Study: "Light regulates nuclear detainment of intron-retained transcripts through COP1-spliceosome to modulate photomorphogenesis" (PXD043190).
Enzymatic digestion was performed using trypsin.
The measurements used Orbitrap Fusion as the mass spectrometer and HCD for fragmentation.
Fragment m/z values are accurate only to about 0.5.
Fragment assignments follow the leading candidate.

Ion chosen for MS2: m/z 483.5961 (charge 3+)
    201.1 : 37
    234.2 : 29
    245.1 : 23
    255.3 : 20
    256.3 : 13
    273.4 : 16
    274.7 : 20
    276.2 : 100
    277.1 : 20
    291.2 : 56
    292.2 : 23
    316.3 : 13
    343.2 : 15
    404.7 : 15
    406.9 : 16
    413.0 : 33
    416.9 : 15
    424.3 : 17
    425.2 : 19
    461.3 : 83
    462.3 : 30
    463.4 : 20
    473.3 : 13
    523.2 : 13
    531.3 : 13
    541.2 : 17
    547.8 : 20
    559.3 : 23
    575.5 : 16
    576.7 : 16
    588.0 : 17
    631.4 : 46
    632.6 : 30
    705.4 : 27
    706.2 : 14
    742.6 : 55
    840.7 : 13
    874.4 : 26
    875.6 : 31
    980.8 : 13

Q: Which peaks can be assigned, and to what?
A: 234.2 is y2 +SK, 291.2 is y3 +G, 461.3 is y5 +GI, 631.4 is y7 +GL, 316.3 is y7²⁺, 874.4 is y9 +DQ, 201.1 is b2 +TV, 575.5 is b5 +FQV, 523.2 is b10²⁺, 462.3 is y5 isotope

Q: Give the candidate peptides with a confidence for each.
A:
1. TVFQVDQGLGIGSK, 0.99